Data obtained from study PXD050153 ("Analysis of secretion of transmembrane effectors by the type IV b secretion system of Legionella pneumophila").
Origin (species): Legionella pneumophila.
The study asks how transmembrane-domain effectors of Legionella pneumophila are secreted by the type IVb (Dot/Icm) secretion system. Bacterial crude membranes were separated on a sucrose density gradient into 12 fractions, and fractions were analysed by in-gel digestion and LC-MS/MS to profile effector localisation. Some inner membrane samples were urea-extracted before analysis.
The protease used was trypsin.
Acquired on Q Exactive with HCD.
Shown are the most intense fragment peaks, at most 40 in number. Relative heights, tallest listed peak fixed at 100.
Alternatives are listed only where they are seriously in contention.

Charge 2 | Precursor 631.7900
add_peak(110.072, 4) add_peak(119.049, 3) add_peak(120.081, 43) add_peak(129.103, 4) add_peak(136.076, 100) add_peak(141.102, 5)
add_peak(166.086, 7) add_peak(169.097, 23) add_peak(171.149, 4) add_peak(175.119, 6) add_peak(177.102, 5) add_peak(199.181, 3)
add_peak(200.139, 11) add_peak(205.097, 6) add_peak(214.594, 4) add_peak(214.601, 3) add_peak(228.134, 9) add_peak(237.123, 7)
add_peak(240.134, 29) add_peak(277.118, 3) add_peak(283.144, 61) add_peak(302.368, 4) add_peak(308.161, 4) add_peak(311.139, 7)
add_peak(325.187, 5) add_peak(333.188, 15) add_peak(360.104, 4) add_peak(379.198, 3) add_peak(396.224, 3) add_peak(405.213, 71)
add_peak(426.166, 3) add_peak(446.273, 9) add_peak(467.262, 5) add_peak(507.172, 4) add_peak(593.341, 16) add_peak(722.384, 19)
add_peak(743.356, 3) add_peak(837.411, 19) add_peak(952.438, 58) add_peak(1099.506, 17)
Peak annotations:
120.081 → immonium F
136.076 → immonium Y
175.119 → y1
277.118 → EF internal
283.144 → a2
311.139 → b2
333.188 → y3
360.104 → DDE internal
426.166 → b3
446.273 → y4
507.172 → FDDE internal
593.341 → y5
722.384 → y6
837.411 → y7
952.438 → y8
1099.506 → y9
Peptide: YFDDEFIGTR
P(correct): 99%
Other possibilities: n/a
Modifications: none
Precursor error: +3.1 ppm
Backbone bonds with an ion: 8 of 9
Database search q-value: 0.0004
Observed mass: 1261.565 Da
Order not fixed by the main ion series: G8-T9